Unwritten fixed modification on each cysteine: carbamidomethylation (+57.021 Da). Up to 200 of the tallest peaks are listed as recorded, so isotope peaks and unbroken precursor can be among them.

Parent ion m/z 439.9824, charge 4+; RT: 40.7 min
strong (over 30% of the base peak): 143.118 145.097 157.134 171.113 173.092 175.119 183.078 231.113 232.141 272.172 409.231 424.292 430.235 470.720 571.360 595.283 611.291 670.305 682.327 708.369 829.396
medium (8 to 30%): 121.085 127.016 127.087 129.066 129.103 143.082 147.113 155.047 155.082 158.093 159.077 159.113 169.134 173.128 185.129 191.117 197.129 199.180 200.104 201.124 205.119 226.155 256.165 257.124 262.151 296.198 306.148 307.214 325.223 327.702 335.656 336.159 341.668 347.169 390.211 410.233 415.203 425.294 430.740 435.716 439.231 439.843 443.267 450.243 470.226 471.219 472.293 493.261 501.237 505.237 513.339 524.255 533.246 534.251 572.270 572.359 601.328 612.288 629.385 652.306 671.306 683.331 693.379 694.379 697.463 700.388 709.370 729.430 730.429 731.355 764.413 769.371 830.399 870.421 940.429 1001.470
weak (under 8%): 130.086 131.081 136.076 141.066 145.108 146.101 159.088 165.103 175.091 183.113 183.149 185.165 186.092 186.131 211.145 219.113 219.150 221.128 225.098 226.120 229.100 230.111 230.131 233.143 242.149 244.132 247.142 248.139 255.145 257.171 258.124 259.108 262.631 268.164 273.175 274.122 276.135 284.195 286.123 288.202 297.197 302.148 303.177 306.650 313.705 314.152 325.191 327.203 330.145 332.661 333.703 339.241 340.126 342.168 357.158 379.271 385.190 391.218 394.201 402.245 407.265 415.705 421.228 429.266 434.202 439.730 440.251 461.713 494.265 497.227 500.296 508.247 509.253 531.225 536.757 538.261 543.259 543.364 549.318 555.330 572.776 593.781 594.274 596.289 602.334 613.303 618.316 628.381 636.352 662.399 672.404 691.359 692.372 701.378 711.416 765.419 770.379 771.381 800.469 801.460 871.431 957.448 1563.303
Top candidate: KPVVFTGAQFASDHPR - 99%
Mods: none | Calculated mass: 1755.9057 Da | Share of listed intensity explained: 40% | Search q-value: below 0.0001 | Source protein: Asparaginase (Pden_4244, A1B9W4) | Residues: 118-133 | Species: Paracoccus denitrificans | Observed mass: 1755.900 Da | Order not fixed by the main ion series: K1-P2
Peak assignments: 158.093 is y1-NH3, 175.119 is y1, 205.119 is y3^2, 226.155 is b2, 230.111 is int. TGA, 255.145 is y2-NH3, 257.124 is int. GAQ, 262.631 is y4^2, 272.172 is y2, 273.175 is y2+i, 296.198 is int. PVV, 306.148 is y5^2, 306.650 is y5^2+i, 307.214 is b3-H2O, 325.223 is b3, 327.702 is b6-H2O^2, 332.661 is y6-H2O^2, 340.126 is int. SDH, 341.668 is y6^2, 342.168 is y6^2+i, 347.169 is int. AQF, 391.218 is y3-H2O, 407.265 is b4-NH3, 409.231 is y3, 410.233 is y3+i, 415.203 is y7^2, 415.705 is y7^2+i, 424.292 is b4, 425.294 is b4+i, 434.202 is int. QFAS, 443.267 is int. PVVF, 470.226 is y8-H2O^2, 470.720 is y8-NH3^2, 471.219 is y8-NH3^2+i, 524.255 is y4, 543.259 is y10^2, 543.364 is a5, 571.360 is b5, 572.359 is b5+i, 593.781 is y11^2, 611.291 is y5, 672.404 is b6, 682.327 is y6, 683.331 is y6+i, 711.416 is b7-H2O, 729.430 is b7, 730.429 is b7+i, 800.469 is b8, 829.396 is y7, 830.399 is y7+i, 940.429 is y8-NH3, 957.448 is y8
Further peaks fit a co-eluting peptide: AVLGSFER, charge 2, m/z 439.74; its peaks: 171.113 is b2, 284.195 is b3, 538.261 is y4, 595.283 is y5, 708.369 is y6

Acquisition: The sample is from Paracoccus denitrificans PD1222. Sample conditions: strain: PD1222; material: cells; time: mid-exponential phase; extract: SDS lysate, tryptic peptides (SP3). Cleavage enzyme: trypsin. Acquired on Q Exactive.